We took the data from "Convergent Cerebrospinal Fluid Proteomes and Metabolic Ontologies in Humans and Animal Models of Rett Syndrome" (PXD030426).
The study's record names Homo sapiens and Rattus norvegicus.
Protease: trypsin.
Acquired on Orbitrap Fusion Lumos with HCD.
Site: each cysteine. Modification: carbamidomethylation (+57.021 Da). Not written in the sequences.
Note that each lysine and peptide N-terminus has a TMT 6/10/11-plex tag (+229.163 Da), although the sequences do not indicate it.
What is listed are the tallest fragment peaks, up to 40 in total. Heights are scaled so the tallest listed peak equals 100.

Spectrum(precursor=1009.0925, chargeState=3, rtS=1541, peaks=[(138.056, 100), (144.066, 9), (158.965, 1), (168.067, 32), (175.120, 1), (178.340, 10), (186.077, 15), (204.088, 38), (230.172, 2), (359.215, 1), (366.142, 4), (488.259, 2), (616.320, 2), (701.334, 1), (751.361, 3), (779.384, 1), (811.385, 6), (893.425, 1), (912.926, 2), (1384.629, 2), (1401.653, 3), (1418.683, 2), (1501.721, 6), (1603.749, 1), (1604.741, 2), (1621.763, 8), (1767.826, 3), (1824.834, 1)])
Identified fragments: oxonium HexNAc fragment (138.06) | oxonium HexNAc fragment (144.07) | oxonium HexNAc-2H2O (168.07) | y1 (175.12) | oxonium HexNAc-H2O (186.08) | oxonium HexNAc (204.09) | tag ion (230.17) | b1 (359.22) | oxonium HexHexNAc (366.14) | b2 (488.26) | b3 (616.32) | b4 (779.38) | Y1++ (811.39) | b5 (893.43) | Y2++ (912.93) | Y0 (1418.68) | Y1 (1621.76) | Y1+Fuc (1767.83) | Y2 (1824.83)
Best candidate: EEQYN[+1606.5867]STYR (0.90)
Formula: C120[13C]4H194N19[15N]O66
Theoretical neutral mass: 3024.2544 Da
Precursor mass error: +0.4 ppm
Observed mass: 3024.256 Da
Order taken from the database: S6-Y8